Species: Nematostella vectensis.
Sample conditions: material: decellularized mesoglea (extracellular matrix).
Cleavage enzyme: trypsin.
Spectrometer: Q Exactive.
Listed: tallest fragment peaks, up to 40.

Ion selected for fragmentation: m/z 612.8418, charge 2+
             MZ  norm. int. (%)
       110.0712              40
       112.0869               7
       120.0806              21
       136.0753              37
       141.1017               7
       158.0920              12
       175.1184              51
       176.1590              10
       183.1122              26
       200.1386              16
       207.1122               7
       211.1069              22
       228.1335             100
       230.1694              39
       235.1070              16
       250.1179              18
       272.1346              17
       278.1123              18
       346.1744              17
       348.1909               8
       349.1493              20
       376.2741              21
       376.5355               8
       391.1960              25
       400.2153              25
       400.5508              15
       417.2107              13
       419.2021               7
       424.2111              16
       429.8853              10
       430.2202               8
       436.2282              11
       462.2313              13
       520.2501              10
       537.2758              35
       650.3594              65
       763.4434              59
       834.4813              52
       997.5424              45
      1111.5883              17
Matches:
#1 INYAIITFNR - 99%
Precursor mass error: +2.3 ppm
Explained intensity: 74%
Bonds covered: 8 of 9
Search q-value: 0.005
Protein: VWFA domain-containing protein (NEMVEDRAFT_v1g207953, A7S7E3)
Taxon: Nematostella vectensis
Measured neutral mass: 1223.669 Da
Matched peaks: 175.1184 y1, 436.2282 y3, 537.2758 y4, 650.3594 y5, 763.4434 y6, 834.4813 y7, 997.5424 y8, 1111.5883 y9, 228.1335 b2, 391.1960 b3, 462.2313 b4, 158.0920 y1-NH3, 272.1346 y2-NH3, 419.2021 y3-NH3, 520.2501 y4-NH3, 211.1069 b2-NH3, 200.1386 a2, 207.1122 internal YA-CO, 235.1070 internal YA, 250.1179 internal NY-CO, 278.1123 internal NY, 348.1909 internal YAI, 349.1493 internal NYA, 112.0869 imm R-NH3, 120.0806 imm F, 136.0753 imm Y